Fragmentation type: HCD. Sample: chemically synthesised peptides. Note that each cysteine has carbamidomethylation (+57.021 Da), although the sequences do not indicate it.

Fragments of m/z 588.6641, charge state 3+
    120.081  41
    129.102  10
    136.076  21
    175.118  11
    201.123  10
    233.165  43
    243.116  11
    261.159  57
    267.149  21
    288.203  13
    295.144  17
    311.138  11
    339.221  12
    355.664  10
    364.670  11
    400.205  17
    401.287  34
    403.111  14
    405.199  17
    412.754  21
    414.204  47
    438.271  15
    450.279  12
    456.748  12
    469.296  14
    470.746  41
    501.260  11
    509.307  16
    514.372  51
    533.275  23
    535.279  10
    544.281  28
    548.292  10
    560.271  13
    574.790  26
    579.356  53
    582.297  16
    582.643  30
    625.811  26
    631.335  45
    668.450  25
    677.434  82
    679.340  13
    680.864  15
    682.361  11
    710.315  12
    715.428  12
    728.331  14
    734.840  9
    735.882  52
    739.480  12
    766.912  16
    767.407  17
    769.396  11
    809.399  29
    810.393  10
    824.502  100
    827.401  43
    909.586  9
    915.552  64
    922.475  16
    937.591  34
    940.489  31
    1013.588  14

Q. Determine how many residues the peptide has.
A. 14 residues.

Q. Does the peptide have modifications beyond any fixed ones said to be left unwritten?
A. None to report.

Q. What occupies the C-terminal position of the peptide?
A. R (arginine).

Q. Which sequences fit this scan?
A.
- EGQRQEVIFYLIIR, 99%

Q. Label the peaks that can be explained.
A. 120.081: imm(F), 136.076: imm(Y), 175.118: y1, 233.165: int. IF-CO, 261.159: int. IF, 288.203: y2, 311.138: int. FY, 339.221: y5^2, 355.664: b6-H2O^2, 364.670: b6^2, 401.287: y3, 405.199: b7-H2O^2, 412.754: y6^2, 414.204: b7^2, 469.296: y7^2, 470.746: b8^2, 514.372: y4, 535.279: b9-H2O^2, 544.281: b9^2, 625.811: b10^2, 677.434: y5, 682.361: b11^2, 710.315: b6-H2O, 728.331: b6, 824.502: y6, 827.401: b7, 922.475: b8-H2O, 937.591: y7, 940.489: b8

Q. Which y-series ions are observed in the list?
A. y1, y2, y3, y4, y5, y6 and y7.

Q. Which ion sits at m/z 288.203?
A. The peak at m/z 288.203 is y2: the last 2 residues (IR), charge 1+.

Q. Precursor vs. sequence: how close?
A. By calculation the m/z is 588.6649, which means an error of -1.4 ppm.